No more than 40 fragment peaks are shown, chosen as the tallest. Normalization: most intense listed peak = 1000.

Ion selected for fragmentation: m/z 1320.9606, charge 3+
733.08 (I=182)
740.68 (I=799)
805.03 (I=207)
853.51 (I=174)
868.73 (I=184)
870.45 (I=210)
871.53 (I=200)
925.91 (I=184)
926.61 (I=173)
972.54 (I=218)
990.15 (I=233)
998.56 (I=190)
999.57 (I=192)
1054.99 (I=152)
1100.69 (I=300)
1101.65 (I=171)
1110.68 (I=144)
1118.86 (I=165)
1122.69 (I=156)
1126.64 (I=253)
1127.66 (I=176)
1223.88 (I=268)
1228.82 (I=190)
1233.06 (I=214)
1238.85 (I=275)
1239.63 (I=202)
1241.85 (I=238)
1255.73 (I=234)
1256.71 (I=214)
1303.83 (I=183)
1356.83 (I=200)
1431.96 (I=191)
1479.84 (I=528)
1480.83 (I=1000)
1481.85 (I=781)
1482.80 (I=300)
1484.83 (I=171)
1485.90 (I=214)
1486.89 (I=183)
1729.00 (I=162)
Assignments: 1480.83 = y(12), 1100.69 = b(9), 1255.73 = y(10), 990.15 = y(16)++, 972.54 = b(8), 1256.71 = y(10) isotope, 805.03 = y(13)++, 1356.83 = b(11), 871.53 = y(7), 999.57 = y(8), 1228.82 = b(10), 1127.66 = y(9), 853.51 = y(7)-H2O, 1484.83 = b(12), 1101.65 = b(9) isotope, 1729.00 = b(28)-H2O++, 1110.68 = y(9)-NH3
Possible peptides:
#1 FQALQQQQQQQQNQQQQNQQPQQQQQQQQN[Deamidated]PK, unlikely, 20%
#2 FQALQQQQQQQQNQQQQNQQPQQQQ[Deamidated]QQQQNPK, unlikely, 10%
#3 FQALQQQQQQQQNQQQQNQQPQQQQQQQ[Deamidated]QNPK, unlikely, 10%
#4 FQALQQQQQQQQNQQQQNQQPQQQQQQQQ[Deamidated]NPK, unlikely, 10%
#5 none of these, possible, 50%
Localization is not certain.

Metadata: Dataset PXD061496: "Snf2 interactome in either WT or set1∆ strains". Origin (species): Saccharomyces cerevisiae. Sample details: material: Snf2-GFP affinity purification; extract: GFP nanobody pull-down, in-gel trypsin digest. Protease: trypsin. Recorded on Orbitrap Fusion. Fragment tolerance: 0.5 m/z.